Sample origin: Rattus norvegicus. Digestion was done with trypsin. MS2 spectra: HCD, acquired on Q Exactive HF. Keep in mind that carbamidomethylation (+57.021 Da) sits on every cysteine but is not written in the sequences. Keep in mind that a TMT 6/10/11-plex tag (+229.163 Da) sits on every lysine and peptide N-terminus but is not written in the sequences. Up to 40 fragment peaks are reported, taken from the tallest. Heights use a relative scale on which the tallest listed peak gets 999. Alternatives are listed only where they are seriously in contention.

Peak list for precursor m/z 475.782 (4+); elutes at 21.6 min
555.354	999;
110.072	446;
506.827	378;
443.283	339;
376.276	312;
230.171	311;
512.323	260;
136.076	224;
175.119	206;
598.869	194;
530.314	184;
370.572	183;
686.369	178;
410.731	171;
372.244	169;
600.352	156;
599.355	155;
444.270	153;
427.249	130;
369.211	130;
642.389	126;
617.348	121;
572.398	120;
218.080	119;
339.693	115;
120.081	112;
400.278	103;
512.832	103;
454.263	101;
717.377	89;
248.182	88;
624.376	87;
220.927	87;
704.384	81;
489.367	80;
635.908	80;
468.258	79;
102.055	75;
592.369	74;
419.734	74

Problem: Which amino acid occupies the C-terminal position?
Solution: K = lysine.

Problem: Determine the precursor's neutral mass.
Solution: It is 1899.099 Da, since (m/z − 1.00728) × 4 gives that value.

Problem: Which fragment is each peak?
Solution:
ion	m/z
y(1)	376.276
y(3)	572.398
y(7) 2+	506.827
y(8) 2+	555.354
y(8) 3+	370.572
y(9) 2+	598.869
y(10) 2+	642.389
b(2)	372.244
b(3)	443.283
b(4)	530.314
b(5)	617.348
b(6)	704.384
b(6)-H2O	686.369
cleaved tag	230.171

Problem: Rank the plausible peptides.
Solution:
#1 AAASSSSPGNIRPVK (99%)